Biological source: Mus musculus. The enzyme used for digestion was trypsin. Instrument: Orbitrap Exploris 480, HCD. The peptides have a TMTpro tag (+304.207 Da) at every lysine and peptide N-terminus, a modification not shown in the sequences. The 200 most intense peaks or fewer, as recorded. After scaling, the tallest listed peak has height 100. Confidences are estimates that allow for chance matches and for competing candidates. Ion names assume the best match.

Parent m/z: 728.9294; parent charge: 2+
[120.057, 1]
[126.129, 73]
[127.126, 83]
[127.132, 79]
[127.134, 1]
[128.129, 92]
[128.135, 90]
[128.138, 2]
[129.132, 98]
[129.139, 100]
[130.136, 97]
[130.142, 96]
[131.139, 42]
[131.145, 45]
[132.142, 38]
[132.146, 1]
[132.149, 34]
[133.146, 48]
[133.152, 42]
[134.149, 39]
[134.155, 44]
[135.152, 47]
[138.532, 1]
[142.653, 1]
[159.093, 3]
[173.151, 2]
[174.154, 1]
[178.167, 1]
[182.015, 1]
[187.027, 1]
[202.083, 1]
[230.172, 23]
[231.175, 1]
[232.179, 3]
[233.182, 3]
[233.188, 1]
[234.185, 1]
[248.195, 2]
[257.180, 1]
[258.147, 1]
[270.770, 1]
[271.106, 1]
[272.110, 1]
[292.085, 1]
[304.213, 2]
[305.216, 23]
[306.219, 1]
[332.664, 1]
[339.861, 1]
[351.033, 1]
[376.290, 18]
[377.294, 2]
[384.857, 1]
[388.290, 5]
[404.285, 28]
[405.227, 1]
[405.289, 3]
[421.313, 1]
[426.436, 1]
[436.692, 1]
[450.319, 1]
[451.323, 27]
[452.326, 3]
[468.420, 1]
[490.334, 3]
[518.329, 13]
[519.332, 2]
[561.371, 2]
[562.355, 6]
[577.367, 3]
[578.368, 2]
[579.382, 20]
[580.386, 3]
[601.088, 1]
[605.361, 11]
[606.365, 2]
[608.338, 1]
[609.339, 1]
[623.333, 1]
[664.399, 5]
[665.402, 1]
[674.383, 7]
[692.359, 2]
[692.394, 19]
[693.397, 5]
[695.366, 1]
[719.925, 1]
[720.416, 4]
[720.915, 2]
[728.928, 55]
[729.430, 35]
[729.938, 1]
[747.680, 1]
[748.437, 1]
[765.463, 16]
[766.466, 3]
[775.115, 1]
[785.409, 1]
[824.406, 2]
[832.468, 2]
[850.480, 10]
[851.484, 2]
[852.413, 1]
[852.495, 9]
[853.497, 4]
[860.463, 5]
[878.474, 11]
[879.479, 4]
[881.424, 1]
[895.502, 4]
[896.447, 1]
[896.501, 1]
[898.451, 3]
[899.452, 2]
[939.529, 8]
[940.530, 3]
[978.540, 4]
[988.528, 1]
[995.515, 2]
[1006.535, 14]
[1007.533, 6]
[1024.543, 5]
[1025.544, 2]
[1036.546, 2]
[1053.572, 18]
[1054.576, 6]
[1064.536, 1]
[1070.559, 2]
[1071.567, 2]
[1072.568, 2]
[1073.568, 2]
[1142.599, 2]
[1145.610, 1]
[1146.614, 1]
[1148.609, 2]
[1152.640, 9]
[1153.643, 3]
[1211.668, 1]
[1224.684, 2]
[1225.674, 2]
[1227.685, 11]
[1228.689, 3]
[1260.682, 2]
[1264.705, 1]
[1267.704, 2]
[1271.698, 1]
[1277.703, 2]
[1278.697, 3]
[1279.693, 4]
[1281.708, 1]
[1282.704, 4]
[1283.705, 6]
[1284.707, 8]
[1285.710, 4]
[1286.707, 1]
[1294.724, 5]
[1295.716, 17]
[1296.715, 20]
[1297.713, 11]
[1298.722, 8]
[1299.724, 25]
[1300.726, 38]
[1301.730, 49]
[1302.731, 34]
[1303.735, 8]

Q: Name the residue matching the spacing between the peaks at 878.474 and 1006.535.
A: Measured gap 128.061 versus residue mass 128.059: a match to glutamine (Q).

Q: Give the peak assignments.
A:
451.323: y1
579.382: y2
765.463: y3
852.495: y4
939.529: y5
1053.572: y6
404.285: b1
518.329: b2
605.361: b3
692.394: b4
878.474: b5
1006.535: b6
561.371: y2-H2O
562.355: y2-NH3
748.437: y3-NH3
1036.546: y6-NH3
674.383: b4-H2O
860.463: b5-H2O
988.528: b6-H2O
376.290: a1
490.334: a2
577.367: a3
664.399: a4
850.480: a5
978.540: a6
719.925: precursor-H2O++
720.416: precursor-NH3++
728.928: precursor++
202.083: NS internal
159.093: immonium W
305.216: tag ion
126.129: tag reporter
127.126: tag reporter
127.132: tag reporter
127.134: tag reporter
128.129: tag reporter
128.135: tag reporter
128.138: tag reporter
129.132: tag reporter
129.139: tag reporter
130.136: tag reporter
130.142: tag reporter
131.139: tag reporter
131.145: tag reporter
132.142: tag reporter
132.146: tag reporter
132.149: tag reporter
133.146: tag reporter
133.152: tag reporter
134.149: tag reporter
134.155: tag reporter
135.152: tag reporter
306.219: tag ion isotope
377.294: a1 isotope
405.289: b1 isotope
452.326: y1 isotope
519.332: b2 isotope
578.368: a3 isotope
580.386: y2 isotope
606.365: b3 isotope
665.402: a4 isotope
693.397: b4 isotope
720.915: precursor-NH3++ isotope
729.430: precursor++ isotope
729.938: precursor++ 2nd isotope
766.466: y3 isotope
851.484: a5 isotope
853.497: y4 isotope
879.479: b5 isotope
940.530: y5 isotope
1007.533: b6 isotope
1054.576: y6 isotope

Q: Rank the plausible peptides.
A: VNSSWQK - confident

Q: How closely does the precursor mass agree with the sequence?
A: m/z (calc) = 728.9238; error = +7.6 ppm.

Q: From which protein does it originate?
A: Pyridoxal phosphate homeostasis protein (Plpbp, Q9Z2Y8), residues 126 to 132.